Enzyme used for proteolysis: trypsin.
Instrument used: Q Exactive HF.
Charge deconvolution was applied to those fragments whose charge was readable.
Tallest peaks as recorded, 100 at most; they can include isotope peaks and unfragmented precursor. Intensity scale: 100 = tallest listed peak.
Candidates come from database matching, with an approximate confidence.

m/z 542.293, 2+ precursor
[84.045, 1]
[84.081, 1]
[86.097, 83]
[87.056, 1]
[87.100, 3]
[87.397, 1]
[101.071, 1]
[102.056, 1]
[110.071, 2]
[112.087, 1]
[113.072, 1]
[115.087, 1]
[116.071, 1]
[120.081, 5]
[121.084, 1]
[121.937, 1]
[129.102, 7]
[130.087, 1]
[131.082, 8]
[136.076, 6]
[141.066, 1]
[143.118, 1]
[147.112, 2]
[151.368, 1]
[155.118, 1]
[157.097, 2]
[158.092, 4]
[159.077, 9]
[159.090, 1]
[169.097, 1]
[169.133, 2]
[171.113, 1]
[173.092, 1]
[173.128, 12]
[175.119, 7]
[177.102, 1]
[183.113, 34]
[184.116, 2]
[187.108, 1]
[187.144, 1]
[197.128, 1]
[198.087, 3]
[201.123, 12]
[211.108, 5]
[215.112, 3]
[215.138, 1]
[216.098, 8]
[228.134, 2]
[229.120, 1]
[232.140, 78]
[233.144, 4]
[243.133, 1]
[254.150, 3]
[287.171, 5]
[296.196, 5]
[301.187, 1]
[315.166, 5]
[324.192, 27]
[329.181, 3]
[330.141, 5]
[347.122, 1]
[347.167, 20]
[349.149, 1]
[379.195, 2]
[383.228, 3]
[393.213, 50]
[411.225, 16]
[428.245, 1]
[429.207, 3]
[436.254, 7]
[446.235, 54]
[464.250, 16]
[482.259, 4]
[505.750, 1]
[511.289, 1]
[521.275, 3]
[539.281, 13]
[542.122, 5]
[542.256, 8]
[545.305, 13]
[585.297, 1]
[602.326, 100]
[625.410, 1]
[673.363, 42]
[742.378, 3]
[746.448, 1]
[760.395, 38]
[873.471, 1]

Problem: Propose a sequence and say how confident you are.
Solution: (-17.03)-QVLSAGVVDGR [0.99]

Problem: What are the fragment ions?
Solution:
mz,ion
84.045,a1
86.097,L/I immonium
87.100,L/I immonium M+1
101.071,Q immonium
112.087,R-NH3 immonium
129.102,int GV-CO
131.082,int SA-CO
141.066,int SA-H2O
157.097,int GV
158.092,y1-NH3
159.077,int SA
173.128,int LS-CO
175.119,y1
183.113,a2
184.116,a2 M+1
198.087,int SAG-H2O
201.123,int LS
211.108,b2
215.112,y2-NH3
216.098,int SAG
228.134,int AGV
232.140,y2
233.144,y2 M+1
296.196,a3
315.166,int SAGV
324.192,b3
329.181,int LSAG
330.141,y3-NH3
347.167,y3
383.228,a4
393.213,b4-H2O
411.225,b4
429.207,y4-NH3
446.235,y4
464.250,b5-H2O
482.259,b5
511.289,a6
521.275,b6-H2O
539.281,b6
545.305,y5
585.297,y6-NH3
602.326,y6
673.363,y7
742.378,y8-H2O
760.395,y8
873.471,y9

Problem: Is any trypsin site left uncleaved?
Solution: Count: 0.

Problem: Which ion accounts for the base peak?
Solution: The ion y6 gives the peak at m/z 602.326; it corresponds to the last 6 residues (GVVDGR), charge 1+.